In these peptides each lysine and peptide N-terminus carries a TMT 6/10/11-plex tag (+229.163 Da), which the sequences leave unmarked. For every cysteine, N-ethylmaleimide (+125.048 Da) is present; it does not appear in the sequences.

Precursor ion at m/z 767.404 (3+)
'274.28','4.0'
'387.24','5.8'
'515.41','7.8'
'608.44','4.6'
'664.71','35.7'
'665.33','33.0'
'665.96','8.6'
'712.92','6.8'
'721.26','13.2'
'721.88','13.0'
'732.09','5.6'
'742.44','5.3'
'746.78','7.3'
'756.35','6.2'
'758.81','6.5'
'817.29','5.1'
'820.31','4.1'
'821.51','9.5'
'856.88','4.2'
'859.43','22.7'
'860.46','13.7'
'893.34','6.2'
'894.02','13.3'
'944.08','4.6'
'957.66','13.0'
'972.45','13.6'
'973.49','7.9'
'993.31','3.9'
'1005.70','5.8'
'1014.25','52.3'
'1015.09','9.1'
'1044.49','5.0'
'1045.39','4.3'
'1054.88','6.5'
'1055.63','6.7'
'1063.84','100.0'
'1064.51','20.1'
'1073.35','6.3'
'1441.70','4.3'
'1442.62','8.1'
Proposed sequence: CSGGSAGGLGNLISQEQLVR
Confidence in the match: very likely
Lower-ranked matches: none
Modifications: only the fixed ones
Elemental formula: C93[13C]4H163N28[15N]O33S
Explained intensity: 64%
Backbone bonds with an ion: 10 of 19
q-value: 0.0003
Taxon: Mus musculus
Observed mass: 2299.190 Da
Residues the ladder does not order: C1-G4, S5-A6, G7-L9, G10-N11, S14-E16
Labelled peaks:
  274.28 y2
  387.24 y3
  515.41 y4
  608.44 b11(2+)
  664.71 b12(2+)
  721.26 b13(2+)
  742.44 y14(2+)
  817.29 b6
  821.51 y16(2+)
  859.43 y7
  860.46 y7 13C
  893.34 b16(2+)
  957.66 b17(2+)
  972.45 y8
  973.49 y8 13C
  1014.25 b18(2+)
  1044.49 b9
  1063.84 b19(2+)
  1441.70 b13

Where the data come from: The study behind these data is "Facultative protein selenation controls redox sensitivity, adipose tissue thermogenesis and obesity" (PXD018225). Species: Mus musculus. The digest was prepared with trypsin. Acquisition: CID on LTQ Orbitrap Velos. The fragment scans are low resolution (about ±0.5 m/z).